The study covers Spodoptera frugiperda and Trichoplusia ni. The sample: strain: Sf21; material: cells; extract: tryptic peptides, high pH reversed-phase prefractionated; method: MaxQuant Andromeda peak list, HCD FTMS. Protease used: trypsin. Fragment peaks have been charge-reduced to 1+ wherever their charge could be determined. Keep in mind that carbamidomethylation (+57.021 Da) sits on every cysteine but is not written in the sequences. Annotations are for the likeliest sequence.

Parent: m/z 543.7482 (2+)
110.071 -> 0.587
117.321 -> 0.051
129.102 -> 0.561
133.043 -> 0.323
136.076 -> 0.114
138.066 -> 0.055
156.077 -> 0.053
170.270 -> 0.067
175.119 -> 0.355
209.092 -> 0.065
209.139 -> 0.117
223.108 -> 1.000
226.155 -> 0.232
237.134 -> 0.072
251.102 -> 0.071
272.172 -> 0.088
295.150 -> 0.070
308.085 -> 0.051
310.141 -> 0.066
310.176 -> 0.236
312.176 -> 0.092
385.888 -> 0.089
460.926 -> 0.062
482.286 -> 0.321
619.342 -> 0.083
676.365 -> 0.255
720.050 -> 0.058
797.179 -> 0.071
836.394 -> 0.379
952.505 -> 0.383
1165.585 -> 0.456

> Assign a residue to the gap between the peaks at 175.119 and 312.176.
For a gap of 137.057, the match is histidine (H), with residue mass 137.059.

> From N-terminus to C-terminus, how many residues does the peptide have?
A total of 9 residues.

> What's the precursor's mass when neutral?
1085.482 Da; that is (m/z − 1.00728) times 2.

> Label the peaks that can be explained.
175.119 is y1 +R; 312.176 is y2 +H; 482.286 is y4 +GI; 619.342 is y5 +H; 310.176 is y5^2+; 676.365 is y6 +G; 836.394 is y7 +C; 251.102 is b2 +SY; 295.150 is y2-17; 223.108 is a2; 110.071 is imm(H); 133.043 is imm(C(cam)); 136.076 is imm(Y)

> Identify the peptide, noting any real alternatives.
SYCGHGIHR
Assignment confidence: almost certain, 99%

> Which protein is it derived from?
Methionine aminopeptidase (SFRICE_011993, A0A2H1VWB4, Spodoptera frugiperda), residues 290 to 298 (other genes whose proteins hold it: 2).

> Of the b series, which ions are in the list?
b2.

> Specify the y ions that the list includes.
y1, y2, y4, y5, y6 and y7.

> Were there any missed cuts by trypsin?
The peptide contains none.